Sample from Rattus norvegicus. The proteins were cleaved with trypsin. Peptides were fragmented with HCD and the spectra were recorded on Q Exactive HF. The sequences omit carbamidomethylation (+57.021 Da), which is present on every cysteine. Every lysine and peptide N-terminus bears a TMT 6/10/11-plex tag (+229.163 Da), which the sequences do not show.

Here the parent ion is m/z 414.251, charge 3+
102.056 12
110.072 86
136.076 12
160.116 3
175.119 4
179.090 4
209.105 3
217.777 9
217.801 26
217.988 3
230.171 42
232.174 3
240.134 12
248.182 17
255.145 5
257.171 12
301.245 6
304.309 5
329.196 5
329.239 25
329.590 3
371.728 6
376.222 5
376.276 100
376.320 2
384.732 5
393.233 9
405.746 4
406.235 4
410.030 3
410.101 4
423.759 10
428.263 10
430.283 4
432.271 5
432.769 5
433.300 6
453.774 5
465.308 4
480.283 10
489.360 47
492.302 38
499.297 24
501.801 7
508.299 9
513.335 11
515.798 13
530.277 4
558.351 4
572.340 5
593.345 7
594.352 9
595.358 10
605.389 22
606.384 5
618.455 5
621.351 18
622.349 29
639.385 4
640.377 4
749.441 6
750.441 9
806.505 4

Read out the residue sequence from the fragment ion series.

The uncharged mass of the precursor at m/z 414.251 (3+) is 1239.731 Da.

y series, read from the C-terminus, starting from water plus a proton (19.018):
y1 175.119: +156.101 = R
y3 329.196: +154.077 = a gap, perhaps G + P
y4 428.263: +99.067 = V
y5 499.297: +71.034 = A
y7 749.441: +250.144 = a gap, perhaps H + L/I
From the final y ion to the whole peptide (MH+): 491.30 = a gap, perhaps V + Y, after taking off the terminal +229.16

b series, read from the N-terminus, starting from a proton (1.007):
b1 393.233: +392.226 = Y with the terminal +229.16
b2 492.302: +99.069 = V
b3 605.389: +113.087 = L/I

Across the two ladders, b 605.389 to the complement of y 499.297: 137.06 = H

The steps fix YVLHAV{154.077}R, where a mass stands for residues that they leave open. L is written for L/I.

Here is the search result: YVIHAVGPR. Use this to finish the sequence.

The gap of 154.077 is GP, calculated 154.074.
The peptide's calculated mass is 1239.729 Da.

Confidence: 0.99
Ions assigned: 175.119 (y1), 329.196 (y3), 428.263 (y4), 499.297 (y5), 749.441 (y7), 393.233 (b1), 492.302 (b2), 605.389 (b3), 371.728 (b4++), 255.145 (y2-NH3), 110.072 (immonium H), 136.076 (immonium Y), 230.171 (tag ion)